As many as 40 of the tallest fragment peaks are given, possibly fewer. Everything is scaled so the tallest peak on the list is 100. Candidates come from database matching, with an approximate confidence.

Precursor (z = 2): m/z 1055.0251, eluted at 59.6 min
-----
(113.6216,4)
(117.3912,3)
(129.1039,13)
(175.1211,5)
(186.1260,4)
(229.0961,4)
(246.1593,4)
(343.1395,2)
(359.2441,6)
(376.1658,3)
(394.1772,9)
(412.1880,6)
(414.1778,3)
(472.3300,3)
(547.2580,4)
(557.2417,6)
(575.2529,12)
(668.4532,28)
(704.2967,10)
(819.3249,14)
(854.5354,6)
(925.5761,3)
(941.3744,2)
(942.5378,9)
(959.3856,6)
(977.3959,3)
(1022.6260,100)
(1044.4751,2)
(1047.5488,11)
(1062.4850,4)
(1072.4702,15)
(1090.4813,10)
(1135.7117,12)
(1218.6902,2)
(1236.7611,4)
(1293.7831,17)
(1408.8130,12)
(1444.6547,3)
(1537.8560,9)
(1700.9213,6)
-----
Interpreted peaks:
y1: 175.12
b2: 229.10
b3: 343.14
b4: 414.18
y8: 942.54
y10: 1218.69
Best match: NNNAQGEYYLPDTLDILR
Assignment confidence: very likely
Modified residues: none
Formula: C92H141N25O32
Precursor mass error: +8.6 ppm
Backbone bonds with an ion: 6 of 17
Residues whose order the peaks leave open: Q5-Y8, Y9-L10, P11-L17

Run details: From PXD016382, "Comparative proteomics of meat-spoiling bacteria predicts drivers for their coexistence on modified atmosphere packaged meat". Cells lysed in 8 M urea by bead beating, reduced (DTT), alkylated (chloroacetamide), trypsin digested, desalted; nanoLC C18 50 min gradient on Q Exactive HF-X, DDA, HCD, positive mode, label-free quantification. The sample: material: bacterial cells; medium: meat simulation medium; time: exponential growth phase. Proteins were subjected to digestion with trypsin. Acquisition: HCD on Q Exactive HF-X.